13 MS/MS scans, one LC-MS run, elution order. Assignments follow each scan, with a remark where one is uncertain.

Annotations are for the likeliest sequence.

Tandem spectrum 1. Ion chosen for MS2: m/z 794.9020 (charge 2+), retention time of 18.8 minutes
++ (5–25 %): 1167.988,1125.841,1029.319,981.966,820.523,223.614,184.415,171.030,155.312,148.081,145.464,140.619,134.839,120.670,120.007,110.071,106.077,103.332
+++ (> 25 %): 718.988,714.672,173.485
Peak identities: none
Peptide candidates: unidentified

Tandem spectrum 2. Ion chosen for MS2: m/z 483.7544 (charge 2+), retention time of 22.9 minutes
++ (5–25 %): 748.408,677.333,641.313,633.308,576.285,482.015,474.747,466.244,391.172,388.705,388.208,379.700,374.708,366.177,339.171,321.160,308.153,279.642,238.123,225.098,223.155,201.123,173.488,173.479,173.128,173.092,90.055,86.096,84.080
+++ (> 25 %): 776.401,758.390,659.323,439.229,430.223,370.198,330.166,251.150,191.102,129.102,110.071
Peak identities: y1 +A at 90.055 | y2 +T at 191.102 | b2 +HL at 251.150 | b3 +H at 388.208 | b4++ +S at 238.123 | b5 +T at 576.285 | b6 +T at 677.333 | b6++ at 339.171 | b7 +V at 776.401 | b7++ at 388.705 | b8++ +T at 439.229 | y2-H2O at 173.092 | b3-H2O at 370.198 | b5-H2O++ at 279.642 | b6-H2O at 659.323 | b6-H2O++ at 330.166 | b7-H2O at 758.390 | b7-H2O++ at 379.700 | b8-H2O++ at 430.223 | a2 at 223.155 | a7 at 748.408 | precursor-H2O++ at 474.747 | internal TV-CO at 173.128 | internal TV at 201.123 | internal HS at 225.098 | imm. L/I at 86.096 | imm. H at 110.071
Peptide candidates:
- HLHSTTVTA, probability 0.95
From protein: WD repeat and FYVE domain-containing protein 3 (WDFY3, Q8IZQ1)
Location: 1678-1686
Species: Homo sapiens
Order not shown by the fragments: H1-L2

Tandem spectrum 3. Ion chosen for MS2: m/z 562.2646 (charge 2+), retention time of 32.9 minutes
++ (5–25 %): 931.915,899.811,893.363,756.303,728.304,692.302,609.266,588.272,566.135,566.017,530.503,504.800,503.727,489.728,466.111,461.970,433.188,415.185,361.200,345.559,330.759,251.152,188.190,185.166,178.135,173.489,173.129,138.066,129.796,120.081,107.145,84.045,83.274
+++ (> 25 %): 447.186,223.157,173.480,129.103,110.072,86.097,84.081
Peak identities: b2 +HI at 251.152 | b5 +QDD at 609.266 | b6 +M[Oxidation] at 756.303 | b7 +H at 893.363 | b7++ at 447.186 | b8++ +L at 503.727 | b3-H2O at 361.200 | b6-CH4SO at 692.302 | a2 at 223.157 | a6 at 728.304 | imm. Q-NH3 at 84.045 | imm. L/I at 86.097 | imm. H at 110.072
Peptide candidates:
- HIQDDM[Oxidation]HLV, probability 0.85
From protein: Fanconi anemia group D2 protein (FANCD2, Q9BXW9)
Location: 550-558
Species: Homo sapiens
Order not shown by the fragments: H1-I2, Q3-D5

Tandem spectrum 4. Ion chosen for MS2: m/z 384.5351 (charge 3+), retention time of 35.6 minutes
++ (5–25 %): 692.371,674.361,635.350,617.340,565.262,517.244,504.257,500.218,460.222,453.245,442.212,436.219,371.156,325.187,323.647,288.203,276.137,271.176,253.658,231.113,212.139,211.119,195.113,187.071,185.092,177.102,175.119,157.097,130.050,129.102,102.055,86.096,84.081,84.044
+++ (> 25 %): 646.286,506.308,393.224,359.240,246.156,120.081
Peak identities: y2 +RI at 288.203 | y3 +A at 359.240 | y4 +F at 506.308 | y4++ at 253.658 | y5 +E at 635.350 | y6 +G at 692.371 | b2 +KM[Oxidation] at 276.137 | b4 +PS at 460.222 | b5 +G at 517.244 | b6 +E at 646.286 | b6++ at 323.647 | y2-NH3 at 271.176 | y5-H2O at 617.340 | y6-H2O at 674.361 | b2-CH4SO at 212.139 | b4-H2O at 442.212 | b5-CH4SO at 453.245 | b5-NH3 at 500.218 | internal PS-CO at 157.097 | internal PS at 185.092 | internal GE at 187.071 | internal PSGE at 371.156 | internal EFAR at 504.257 | imm. E-H2O at 84.044 | imm. K-NH3 at 84.081 | imm. L/I at 86.096 | imm. E at 102.055 | imm. F at 120.081
Peptide candidates:
- KM[Oxidation]PSGEFARI, probability 0.99
From protein: Proliferating cell nuclear antigen (PCNA, P12004)
Location: 138-147
Species: Homo sapiens
Order not shown by the fragments: K1-M2, P3-S4, R9-I10

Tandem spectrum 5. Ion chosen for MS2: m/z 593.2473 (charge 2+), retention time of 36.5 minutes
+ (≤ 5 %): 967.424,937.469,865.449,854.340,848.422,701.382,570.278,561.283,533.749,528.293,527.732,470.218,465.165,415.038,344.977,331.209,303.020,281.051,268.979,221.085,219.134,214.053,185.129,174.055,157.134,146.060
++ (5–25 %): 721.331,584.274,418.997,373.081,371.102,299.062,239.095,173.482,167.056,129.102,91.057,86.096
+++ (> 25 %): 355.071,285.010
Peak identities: none
Peptide candidates: no confident match

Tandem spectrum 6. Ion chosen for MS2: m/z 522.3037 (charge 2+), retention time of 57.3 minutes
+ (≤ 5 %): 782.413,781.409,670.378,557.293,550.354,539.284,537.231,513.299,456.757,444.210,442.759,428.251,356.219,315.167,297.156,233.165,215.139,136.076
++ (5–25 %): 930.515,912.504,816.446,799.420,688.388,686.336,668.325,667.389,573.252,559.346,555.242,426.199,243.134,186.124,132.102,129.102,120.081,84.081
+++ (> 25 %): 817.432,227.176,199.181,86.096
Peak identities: y1 +L at 132.102 | y5 at 559.346 | y6 +E at 688.388 | y7 +E at 817.432 | y8 +L at 930.515 | b2 +LL at 227.176 | b3 +E at 356.219 | b7 at 799.420 | b8 +L at 912.504 | b8++ at 456.757 | y6-H2O at 670.378 | b7-H2O at 781.409 | a2 at 199.181 | precursor-H2O++ at 513.299 | internal LE-CO at 215.139 | internal LE at 243.134 | internal AKD at 315.167 | internal AKDL at 428.251 | internal EAKD at 444.210 | imm. K-NH3 at 84.081 | imm. L/I at 86.096
Peptide candidates:
- LLEEAKDLL, probability 0.50
- ILEEGKEIL, probability 0.35
More than one peptide fits the precursor and some of the fragments.

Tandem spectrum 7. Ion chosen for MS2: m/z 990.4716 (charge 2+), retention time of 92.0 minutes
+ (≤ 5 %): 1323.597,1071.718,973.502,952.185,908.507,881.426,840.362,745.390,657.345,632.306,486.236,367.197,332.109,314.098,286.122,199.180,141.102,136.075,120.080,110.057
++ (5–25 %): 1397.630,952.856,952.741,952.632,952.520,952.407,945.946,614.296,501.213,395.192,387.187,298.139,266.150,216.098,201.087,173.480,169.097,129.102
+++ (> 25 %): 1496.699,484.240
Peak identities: none
Peptide candidates: no confident match

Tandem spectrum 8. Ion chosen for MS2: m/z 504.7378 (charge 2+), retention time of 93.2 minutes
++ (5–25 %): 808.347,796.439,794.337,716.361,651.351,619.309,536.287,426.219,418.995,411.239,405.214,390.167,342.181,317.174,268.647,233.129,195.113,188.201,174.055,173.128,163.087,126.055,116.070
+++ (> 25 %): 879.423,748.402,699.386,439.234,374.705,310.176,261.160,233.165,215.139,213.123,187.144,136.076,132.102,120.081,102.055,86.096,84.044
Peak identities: none
Peptide candidates: unassigned

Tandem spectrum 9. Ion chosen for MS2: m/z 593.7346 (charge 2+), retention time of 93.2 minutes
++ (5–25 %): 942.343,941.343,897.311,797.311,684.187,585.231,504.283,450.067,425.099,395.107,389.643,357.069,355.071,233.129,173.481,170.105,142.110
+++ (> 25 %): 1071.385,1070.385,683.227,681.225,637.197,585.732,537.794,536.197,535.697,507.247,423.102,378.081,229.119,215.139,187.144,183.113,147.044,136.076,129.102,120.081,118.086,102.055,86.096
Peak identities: none
Peptide candidates: no confident match

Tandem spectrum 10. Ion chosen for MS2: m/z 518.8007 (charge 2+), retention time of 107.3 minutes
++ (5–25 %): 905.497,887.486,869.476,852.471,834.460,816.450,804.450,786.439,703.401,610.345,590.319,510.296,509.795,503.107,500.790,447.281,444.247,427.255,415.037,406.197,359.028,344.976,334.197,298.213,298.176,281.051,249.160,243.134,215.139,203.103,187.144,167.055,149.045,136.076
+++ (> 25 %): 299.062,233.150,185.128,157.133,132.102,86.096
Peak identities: y1 +L at 132.102 | b2 +TL at 215.139 | b8 at 905.497 | y2-H2O at 243.134 | y7-H2O at 804.450 | b8-H2O at 887.486 | a2 at 187.144 | precursor-H2O++ at 509.795 | precursor-NH3++ at 510.296 | imm. L/I at 86.096 | imm. Y at 136.076
Peptide candidates:
- TLAYIITEL, probability 0.30
- ITFLSEITL, probability 0.30
More than one peptide fits the precursor and some of the fragments.

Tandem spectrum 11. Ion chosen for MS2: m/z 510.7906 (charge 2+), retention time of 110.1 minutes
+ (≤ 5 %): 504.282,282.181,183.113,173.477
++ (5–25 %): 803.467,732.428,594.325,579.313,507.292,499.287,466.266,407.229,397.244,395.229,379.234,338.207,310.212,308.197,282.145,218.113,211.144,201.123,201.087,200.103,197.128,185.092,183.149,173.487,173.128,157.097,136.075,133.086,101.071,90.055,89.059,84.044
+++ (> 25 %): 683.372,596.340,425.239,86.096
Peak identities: y1 +A at 90.055 | y2 +Q at 218.113 | y5 +PLA at 499.287 | y6 +P at 596.340 | y7 +S at 683.372 | b3 +[Gln->pyro-Glu]-QLI at 338.207 | b4 +S at 425.239 | b7 +PPL at 732.428 | b8 +A at 803.467 | y2-H2O at 200.103 | y2-NH3 at 201.087 | y6-NH3 at 579.313 | b4-H2O at 407.229 | b5-H2O at 504.282 | a1 at 84.044 | a2 at 197.128 | a3 at 310.212 | a4 at 397.244 | internal SP-CO at 157.097 | internal IS-CO at 173.128 | internal IS-H2O at 183.113 | internal PL-CO at 183.149 | internal SP at 185.092 | internal IS at 201.123 | internal PL at 211.144 | internal SPP at 282.145 | internal PLA at 282.181 | internal PPL at 308.197 | internal PPLA at 379.234 | internal ISPP at 395.229 | internal PPLAQ at 507.292 | imm. L/I at 86.096 | imm. Q at 101.071
Peptide candidates:
- [Gln->pyro-Glu]-QLISPPLAQA, probability 0.99
From protein: Lamina-associated polypeptide 2, isoform alpha (TMPO, P42166)
Location: 367-376
Species: Homo sapiens
Order not shown by the fragments: Q1-I3, P6-L7

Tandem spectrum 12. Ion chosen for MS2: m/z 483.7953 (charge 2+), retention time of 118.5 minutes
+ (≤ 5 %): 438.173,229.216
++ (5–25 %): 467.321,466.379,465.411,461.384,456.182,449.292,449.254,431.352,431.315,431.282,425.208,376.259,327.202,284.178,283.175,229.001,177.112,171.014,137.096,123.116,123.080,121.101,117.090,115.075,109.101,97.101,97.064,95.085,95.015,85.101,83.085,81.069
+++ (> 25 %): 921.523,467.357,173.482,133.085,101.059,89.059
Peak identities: none
Peptide candidates: not identified

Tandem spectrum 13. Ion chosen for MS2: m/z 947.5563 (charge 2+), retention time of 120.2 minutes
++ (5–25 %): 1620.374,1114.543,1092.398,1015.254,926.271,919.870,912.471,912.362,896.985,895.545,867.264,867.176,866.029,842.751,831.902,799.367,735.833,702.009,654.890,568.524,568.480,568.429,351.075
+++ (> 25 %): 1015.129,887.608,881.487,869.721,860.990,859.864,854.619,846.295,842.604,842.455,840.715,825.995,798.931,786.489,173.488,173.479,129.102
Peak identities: none
Peptide candidates: unidentified

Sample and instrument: Sampled organism(s): Homo sapiens. The peptides were analyzed without enzymatic digestion. Acquisition: HCD on Orbitrap Fusion.